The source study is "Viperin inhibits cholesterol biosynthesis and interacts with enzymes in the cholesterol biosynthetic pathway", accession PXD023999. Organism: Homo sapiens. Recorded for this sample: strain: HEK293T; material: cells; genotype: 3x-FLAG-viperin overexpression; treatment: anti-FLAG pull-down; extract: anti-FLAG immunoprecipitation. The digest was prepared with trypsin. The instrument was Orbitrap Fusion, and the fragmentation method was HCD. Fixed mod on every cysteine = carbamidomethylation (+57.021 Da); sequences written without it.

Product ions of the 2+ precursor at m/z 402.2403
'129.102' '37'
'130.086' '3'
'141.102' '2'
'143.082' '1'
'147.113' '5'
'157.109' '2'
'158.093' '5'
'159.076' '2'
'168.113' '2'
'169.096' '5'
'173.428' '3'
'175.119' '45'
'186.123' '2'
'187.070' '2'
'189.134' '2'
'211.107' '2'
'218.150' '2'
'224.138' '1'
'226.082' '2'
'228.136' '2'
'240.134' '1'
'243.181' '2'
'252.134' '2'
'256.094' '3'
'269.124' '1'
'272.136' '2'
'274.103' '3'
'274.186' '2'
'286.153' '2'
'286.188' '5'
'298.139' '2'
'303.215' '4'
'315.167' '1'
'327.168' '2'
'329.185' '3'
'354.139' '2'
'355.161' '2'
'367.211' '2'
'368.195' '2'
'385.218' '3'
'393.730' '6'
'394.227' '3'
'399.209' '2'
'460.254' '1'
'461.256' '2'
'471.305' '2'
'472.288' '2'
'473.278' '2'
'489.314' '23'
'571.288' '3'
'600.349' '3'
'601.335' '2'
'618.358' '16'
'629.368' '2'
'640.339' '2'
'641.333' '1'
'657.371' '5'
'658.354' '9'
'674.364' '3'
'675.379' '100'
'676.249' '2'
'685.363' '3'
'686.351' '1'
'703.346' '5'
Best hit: KGESVKR - high, 99%
PTMs: none
Chemical formula: C33H62N12O11
Theoretical neutral mass: 802.4661 Da
Error: -0.1 ppm
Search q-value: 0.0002
Organism: Homo sapiens
Precursor neutral mass: 802.466 Da
Residues whose order the peaks leave open: S4-V5
Peaks accounted for: 175.119: y1, 303.215: y2, 489.314: y4, 618.358: y5, 675.379: y6, 186.123: b2, 315.167: b3, 629.368: b6, 157.109: y1-H2O, 158.093: y1-NH3, 286.188: y2-NH3, 471.305: y4-H2O, 472.288: y4-NH3, 600.349: y5-H2O, 601.335: y5-NH3, 657.371: y6-H2O, 658.354: y6-NH3, 329.185: y6-H2O^2, 168.113: b2-H2O, 169.096: b2-NH3, 298.139: b3-NH3, 393.730: prec-NH3^2, 159.076: internal GE-CO, 187.070: internal GE, 256.094: internal GES-H2O, 274.103: internal GES